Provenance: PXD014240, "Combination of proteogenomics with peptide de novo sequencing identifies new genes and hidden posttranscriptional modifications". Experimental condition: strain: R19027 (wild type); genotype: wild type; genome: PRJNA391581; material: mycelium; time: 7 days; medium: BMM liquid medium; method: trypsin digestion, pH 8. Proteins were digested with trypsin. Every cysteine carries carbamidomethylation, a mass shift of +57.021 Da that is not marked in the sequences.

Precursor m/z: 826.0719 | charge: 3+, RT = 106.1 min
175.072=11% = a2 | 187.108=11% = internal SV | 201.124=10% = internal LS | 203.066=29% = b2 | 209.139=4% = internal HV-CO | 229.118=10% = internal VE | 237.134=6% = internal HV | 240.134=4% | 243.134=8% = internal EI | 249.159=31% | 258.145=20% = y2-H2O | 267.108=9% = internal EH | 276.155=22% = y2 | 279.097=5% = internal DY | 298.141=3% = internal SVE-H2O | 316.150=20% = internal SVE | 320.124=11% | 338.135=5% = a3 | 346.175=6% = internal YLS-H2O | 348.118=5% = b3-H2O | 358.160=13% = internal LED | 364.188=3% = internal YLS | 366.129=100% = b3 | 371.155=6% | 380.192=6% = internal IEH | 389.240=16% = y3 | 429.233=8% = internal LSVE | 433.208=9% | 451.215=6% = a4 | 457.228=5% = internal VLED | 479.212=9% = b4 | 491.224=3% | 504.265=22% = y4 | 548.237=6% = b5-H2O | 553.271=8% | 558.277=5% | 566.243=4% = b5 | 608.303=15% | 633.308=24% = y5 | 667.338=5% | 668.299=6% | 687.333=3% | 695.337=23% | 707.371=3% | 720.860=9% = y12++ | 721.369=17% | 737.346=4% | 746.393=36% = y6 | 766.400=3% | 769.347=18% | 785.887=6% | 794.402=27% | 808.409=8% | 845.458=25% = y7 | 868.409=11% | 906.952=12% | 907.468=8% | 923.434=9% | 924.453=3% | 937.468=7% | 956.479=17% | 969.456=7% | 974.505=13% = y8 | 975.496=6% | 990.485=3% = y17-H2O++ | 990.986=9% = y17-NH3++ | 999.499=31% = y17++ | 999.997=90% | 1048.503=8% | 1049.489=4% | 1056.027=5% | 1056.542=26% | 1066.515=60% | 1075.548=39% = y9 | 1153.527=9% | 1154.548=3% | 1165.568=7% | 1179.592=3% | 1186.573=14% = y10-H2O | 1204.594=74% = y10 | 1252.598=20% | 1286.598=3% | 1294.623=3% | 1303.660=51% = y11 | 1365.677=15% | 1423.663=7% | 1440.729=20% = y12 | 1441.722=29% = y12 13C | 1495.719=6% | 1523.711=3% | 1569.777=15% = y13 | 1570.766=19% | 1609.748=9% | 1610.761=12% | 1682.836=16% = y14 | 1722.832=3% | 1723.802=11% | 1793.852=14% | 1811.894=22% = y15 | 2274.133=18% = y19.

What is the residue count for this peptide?
21 residues.

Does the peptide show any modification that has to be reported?
No, none.

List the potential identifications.
* SDYLSVEIEHVETEVLEDIEK (99%)
Probable co-eluting peptide: IGLGDWWVLDEGAPTVTDSSGFR/3 at m/z 826.74, with y5 at 553.271; y6 at 668.299; y7 at 769.347; y8 at 868.409; y9 at 969.456; y10 at 1066.515